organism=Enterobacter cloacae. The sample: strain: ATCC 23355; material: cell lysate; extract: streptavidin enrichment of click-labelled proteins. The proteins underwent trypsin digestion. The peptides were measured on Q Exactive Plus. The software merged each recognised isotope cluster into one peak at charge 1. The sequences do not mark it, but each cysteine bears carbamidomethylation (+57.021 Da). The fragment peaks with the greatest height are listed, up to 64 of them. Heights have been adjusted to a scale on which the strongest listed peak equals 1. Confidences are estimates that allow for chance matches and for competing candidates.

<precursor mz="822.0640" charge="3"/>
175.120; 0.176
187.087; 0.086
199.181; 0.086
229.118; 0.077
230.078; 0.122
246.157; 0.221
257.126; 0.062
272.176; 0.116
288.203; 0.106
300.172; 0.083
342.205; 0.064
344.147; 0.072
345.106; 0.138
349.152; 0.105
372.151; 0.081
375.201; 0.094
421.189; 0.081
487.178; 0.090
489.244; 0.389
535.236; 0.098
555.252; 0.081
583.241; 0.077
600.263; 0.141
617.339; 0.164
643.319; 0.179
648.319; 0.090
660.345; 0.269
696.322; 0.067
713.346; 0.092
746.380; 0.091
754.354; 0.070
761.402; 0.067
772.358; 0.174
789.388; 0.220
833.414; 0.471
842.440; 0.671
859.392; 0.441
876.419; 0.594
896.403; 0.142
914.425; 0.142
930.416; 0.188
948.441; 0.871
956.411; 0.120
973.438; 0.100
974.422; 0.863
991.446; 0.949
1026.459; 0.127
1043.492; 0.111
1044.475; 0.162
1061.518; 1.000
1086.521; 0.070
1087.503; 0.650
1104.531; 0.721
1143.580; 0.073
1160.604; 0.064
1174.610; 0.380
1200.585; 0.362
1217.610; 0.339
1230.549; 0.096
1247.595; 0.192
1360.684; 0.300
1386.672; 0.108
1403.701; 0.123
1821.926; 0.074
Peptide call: none found
Neutral mass: 2463.170 Da